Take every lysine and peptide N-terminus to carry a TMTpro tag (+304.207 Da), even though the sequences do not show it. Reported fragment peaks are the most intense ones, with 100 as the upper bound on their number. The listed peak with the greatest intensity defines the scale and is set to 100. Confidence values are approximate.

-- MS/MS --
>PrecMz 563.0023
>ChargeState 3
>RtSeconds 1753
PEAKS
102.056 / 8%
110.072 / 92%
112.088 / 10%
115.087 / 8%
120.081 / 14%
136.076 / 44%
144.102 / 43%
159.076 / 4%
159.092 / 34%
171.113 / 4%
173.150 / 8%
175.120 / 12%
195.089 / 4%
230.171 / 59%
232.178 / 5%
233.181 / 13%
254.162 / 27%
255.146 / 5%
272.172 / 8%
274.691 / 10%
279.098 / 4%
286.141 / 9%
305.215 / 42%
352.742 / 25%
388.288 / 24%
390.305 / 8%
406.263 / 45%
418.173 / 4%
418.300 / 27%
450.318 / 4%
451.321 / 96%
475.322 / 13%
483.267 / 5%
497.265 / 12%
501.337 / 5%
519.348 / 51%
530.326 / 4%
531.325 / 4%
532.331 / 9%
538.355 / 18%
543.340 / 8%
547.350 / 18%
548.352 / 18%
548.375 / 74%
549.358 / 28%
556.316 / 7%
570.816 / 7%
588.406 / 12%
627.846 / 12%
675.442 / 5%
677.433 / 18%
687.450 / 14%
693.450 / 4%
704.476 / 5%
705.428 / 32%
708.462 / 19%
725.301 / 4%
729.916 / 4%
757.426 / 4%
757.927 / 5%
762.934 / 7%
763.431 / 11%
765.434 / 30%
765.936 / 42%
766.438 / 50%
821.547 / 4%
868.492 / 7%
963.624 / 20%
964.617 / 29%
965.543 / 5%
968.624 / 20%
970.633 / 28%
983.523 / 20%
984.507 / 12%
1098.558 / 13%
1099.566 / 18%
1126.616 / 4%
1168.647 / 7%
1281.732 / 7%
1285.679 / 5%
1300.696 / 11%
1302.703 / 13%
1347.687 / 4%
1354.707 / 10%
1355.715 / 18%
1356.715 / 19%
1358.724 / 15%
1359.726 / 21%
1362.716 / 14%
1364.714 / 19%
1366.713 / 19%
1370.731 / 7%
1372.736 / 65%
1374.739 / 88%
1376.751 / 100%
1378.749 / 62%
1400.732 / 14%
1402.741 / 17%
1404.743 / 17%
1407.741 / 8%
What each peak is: 451.32 is y1 +K, 548.38 is y2 +P, 274.69 is y2++, 704.48 is y3 +R, 352.74 is y3++, 1168.65 is y6 +WYD, 1281.73 is y7 +L, 406.26 is b1 +T, 519.35 is b2 +L, 705.43 is b3 +W, 868.49 is b4 +Y, 983.52 is b5 +D, 687.45 is y3-NH3, 965.54 is y5-NH3, 501.34 is b2-H2O, 677.43 is a3, 112.09 is Imm-R-NH3, 136.08 is Imm-Y, 159.09 is Imm-W, 305.22 is cleaved tag
Candidate: TLWYDRPK
Confidence in the match: almost certain
Lower-ranked matches: none
Monoisotopic mass: 1685.9750 Da | Matched intensity: 28% | Bond coverage: 7 of 7 | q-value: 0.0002

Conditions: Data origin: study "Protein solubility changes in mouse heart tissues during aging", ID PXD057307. Source organism: Mus musculus. Recorded for this sample: material: heart tissue; fraction: 31. The proteins underwent trypsin digestion. Instrument = Q Exactive HF; fragmentation = HCD.